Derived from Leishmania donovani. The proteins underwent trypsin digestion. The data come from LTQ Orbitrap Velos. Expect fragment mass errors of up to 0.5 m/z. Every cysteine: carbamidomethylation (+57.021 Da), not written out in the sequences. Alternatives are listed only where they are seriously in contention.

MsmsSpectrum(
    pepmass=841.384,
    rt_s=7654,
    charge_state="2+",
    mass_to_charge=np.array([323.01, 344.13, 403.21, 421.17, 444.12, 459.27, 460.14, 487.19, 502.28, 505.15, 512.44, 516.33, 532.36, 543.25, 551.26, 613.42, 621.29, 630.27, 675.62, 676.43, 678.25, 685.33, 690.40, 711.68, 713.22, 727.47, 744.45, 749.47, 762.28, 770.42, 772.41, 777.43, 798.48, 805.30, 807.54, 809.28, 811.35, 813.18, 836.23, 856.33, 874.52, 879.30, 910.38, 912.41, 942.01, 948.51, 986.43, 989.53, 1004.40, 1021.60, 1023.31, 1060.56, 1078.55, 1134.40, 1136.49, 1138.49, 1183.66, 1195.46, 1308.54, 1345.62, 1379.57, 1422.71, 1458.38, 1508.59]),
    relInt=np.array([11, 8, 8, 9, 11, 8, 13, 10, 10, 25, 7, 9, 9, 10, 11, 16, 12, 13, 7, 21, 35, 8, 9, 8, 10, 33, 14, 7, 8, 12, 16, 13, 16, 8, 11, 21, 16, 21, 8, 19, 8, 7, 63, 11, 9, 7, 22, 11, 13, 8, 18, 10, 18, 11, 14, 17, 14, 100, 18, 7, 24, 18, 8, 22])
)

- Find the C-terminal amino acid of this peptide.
  R, arginine.

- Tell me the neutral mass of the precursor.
  1680.753 Da = 2 × (m/z − 1.00728).

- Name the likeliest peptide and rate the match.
    ACAALGDITMGDEAMR (prob. 90%)

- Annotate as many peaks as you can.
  {"a5": 459.27, "b5": 487.19, "y9^2+": 512.44, "y5": 621.29, "y6": 678.25, "y13^2+": 690.40, "b8": 772.41, "y7": 809.28, "y8": 910.38, "b10-H2O": 986.43, "b10": 1004.40, "y9": 1023.31, "y10": 1138.49, "y11": 1195.46, "y12": 1308.54, "y13": 1379.57}

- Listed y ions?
  y5, y6, y7, y8, y9, y10, y11, y12 and y13.

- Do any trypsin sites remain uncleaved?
  No.

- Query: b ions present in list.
  b5, b8 and b10.

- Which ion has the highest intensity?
  m/z 1195.46 is y11: the last 11 residues (GDITMGDEAMR), charge 1+.